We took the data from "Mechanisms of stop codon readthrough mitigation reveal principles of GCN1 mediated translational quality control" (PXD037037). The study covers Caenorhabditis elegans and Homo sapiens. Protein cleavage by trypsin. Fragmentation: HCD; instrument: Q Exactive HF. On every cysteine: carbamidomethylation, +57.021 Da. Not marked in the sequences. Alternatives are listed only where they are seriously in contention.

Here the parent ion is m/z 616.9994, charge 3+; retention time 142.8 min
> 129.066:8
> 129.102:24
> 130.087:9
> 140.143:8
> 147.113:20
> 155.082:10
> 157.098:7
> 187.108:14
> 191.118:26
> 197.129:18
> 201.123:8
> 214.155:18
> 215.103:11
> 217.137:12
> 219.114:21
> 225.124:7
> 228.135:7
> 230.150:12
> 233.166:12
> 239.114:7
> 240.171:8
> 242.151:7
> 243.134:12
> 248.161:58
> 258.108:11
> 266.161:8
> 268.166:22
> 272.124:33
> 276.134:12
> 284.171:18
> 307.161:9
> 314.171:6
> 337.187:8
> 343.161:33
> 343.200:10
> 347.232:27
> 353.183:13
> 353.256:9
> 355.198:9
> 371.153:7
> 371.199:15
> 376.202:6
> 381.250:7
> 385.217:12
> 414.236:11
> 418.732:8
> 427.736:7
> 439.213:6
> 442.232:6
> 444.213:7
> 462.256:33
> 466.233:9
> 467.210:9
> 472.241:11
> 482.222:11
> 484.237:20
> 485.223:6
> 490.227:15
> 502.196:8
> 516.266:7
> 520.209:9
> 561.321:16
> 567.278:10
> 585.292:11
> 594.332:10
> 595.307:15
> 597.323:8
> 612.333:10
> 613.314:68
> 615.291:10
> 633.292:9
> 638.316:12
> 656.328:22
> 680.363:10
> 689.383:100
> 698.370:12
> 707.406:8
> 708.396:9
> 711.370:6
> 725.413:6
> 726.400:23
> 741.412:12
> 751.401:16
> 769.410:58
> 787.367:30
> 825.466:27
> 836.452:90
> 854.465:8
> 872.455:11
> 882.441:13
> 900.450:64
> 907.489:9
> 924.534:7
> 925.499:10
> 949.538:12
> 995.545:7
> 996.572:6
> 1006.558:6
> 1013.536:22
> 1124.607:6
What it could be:
1. LPGISETAMIFAGVDVTK [98%]
Calculated mass: 1847.9703 Da
Matched intensity: 51%
Bond coverage: 13 of 17
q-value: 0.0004
Neutral mass: 1847.976 Da
Order not fixed by the main ion series: L1-G3, S5-E6, A12-G13
Peak identities: 147.113 (y1); 248.161 (y2); 347.232 (y3); 462.256 (y4); 561.321 (y5); 689.383 (y7); 836.452 (y8); 418.732 (y8++); 949.538 (y9); 268.166 (b3); 381.250 (b4); 597.323 (b6); 698.370 (b7); 769.410 (b8); 900.450 (b9); 1013.536 (b10); 129.102 (y1-H2O); 130.087 (y1-NH3); 230.150 (y2-H2O); 680.363 (b7-H2O); 751.401 (b8-H2O); 882.441 (b9-H2O); 240.171 (a3); 353.256 (a4); 741.412 (a8); 872.455 (a9); 228.135 (int AGV); 272.124 (int GVD); 276.134 (int FAG); 314.171 (int VDV); 343.161 (int AGVD); 355.198 (int PGIS); 484.237 (int PGISE); 585.292 (int PGISET)